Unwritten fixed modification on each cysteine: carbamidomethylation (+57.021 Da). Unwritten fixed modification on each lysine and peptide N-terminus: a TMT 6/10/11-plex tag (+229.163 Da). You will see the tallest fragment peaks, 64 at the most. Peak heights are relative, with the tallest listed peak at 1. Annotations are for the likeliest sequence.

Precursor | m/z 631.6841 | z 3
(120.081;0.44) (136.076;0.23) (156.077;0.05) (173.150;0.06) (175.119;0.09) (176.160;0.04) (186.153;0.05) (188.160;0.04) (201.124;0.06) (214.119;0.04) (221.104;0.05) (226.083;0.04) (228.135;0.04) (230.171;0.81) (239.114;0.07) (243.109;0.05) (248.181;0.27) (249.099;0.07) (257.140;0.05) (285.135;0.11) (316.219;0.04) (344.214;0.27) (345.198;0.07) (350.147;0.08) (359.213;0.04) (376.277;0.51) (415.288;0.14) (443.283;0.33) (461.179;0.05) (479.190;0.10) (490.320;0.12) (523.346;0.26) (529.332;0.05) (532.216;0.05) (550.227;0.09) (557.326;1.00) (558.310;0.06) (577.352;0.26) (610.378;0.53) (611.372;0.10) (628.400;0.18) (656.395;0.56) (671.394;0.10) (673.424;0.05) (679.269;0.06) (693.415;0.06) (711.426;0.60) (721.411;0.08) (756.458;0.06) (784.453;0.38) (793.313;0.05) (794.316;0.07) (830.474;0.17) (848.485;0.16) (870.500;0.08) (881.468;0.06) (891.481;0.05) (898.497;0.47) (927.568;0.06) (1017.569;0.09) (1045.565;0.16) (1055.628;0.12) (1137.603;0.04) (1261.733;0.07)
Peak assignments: {"120.081": "Imm-F", "214.119": "internal VN", "221.104": "internal HT-H2O", "228.135": "internal VQ", "230.171": "intact tag", "239.114": "internal HT", "243.109": "internal QN", "257.140": "internal FH-CO", "285.135": "internal FH", "316.219": "a1", "344.214": "b1", "376.277": "y1", "415.288": "a2", "443.283": "b2", "523.346": "y2", "529.332": "a3", "557.326": "b3", "610.378": "y3", "628.400": "a4", "656.395": "b4", "693.415": "y4-H2O", "711.426": "y4", "756.458": "a5", "784.453": "b5", "830.474": "y5-H2O", "848.485": "y5", "870.500": "a6", "881.468": "b6-NH3", "898.497": "b6", "1017.569": "a7", "1045.565": "b7"}
Top hit: NVNVQNFHTSFK [0.99]
Elemental formula: C80[13C]8H135N21[15N]2O23 | Error: -0.3 ppm | Explained intensity: 74% | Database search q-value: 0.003 | Precursor neutral mass: 1892.030 Da | Order taken from the database: none

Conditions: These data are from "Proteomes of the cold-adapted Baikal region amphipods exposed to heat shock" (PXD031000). Conditions of this sample: organism: Eulimnogammarus verrucosus; material: whole body; mixed conditions: heat shock (24.6 °C, 24 h), control 6 °C before and after exposition, pooled reference. Digest: trypsin. The spectra were recorded on Q Exactive. The software merged each recognised isotope cluster into one peak at charge 1.